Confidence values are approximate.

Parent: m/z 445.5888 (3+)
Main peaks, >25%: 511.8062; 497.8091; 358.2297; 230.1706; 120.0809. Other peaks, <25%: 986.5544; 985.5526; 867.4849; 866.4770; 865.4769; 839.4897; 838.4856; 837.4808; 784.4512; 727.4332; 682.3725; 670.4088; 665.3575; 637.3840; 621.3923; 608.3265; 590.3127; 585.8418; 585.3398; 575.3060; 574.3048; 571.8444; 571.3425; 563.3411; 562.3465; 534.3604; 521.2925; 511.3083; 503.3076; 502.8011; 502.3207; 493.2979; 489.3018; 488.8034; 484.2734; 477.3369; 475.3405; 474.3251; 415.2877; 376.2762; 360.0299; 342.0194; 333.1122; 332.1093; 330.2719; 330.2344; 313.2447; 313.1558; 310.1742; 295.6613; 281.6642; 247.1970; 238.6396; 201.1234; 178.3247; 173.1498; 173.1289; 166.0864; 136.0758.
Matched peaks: 166.0864: y1+; 313.1558: y2+; 670.4088: y3+; 727.4332: y4+; 358.2297: b1+; 521.2925: b2+; 608.3265: b3+; 511.8062: b5++; 585.3398: b6++; 590.3127: b3-H2O+; 502.8011: b5-H2O++; 330.2344: a1+; 493.2979: a2+; 415.2877: int. GK(+229.16); 502.3207: int. SGK(+229.16); 120.0809: immonium F; 136.0758: immonium Y; 230.1706: whole tag; 503.3076: b5-H2O++ iso1; 585.8418: b6++ iso1
Potential peptides:
1) (+229.16)-QYSGK(+229.16)FF - 99%
PTMs: a TMT 6/10/11-plex tag on the N-terminus and a TMT 6/10/11-plex tag on K5 | Formula: C59[13C]8H97N11[15N]2O15 | Explained intensity: 64% | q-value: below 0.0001 | Taxon: Homo sapiens | Precursor neutral mass: 1333.745 Da

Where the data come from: The biological material was derived from Homo sapiens. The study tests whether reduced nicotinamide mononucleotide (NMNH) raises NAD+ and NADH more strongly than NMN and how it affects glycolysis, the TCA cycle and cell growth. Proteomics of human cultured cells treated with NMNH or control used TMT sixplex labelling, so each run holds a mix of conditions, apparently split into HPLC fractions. Sample conditions: material: cultured cells. The peptides result from digestion with trypsin. Tandem mass spectra were obtained on Orbitrap Fusion Lumos by means of HCD fragmentation.